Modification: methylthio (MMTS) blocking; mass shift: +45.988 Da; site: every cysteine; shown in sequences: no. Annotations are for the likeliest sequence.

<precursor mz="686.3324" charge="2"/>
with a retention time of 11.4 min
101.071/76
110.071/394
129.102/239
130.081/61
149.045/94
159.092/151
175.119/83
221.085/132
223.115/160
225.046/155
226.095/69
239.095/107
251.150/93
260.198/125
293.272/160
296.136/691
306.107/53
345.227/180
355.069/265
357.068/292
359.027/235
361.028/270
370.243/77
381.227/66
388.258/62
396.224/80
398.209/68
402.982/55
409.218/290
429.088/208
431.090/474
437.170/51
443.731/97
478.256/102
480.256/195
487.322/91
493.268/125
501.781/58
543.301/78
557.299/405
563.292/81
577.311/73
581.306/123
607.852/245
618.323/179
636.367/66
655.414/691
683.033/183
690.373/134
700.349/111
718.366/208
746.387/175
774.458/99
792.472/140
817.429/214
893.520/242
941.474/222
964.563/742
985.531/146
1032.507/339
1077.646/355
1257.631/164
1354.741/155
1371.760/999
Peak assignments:
175.12	y1
345.23	y3
618.32	y6
746.39	y7
817.43	y8
409.22	y8^2+
1032.51	y10
1257.63	y12
437.17	b4-NH3
101.07	imm(Q)
What it could be: {"NPQNTAQSADGLR": "strong"}
Modifications: none; Elemental formula: C54H90N20O22; Theoretical neutral mass: 1370.6539 Da; Precursor mass error: -2.6 ppm; Explained intensity: 14%; Neutral mass: 1370.650 Da

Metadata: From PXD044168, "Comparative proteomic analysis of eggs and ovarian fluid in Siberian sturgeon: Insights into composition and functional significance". The sample was prepared from Acipenser baerii. The proteins underwent trypsin digestion. What were the spectra measured on? Orbitrap Exploris 480.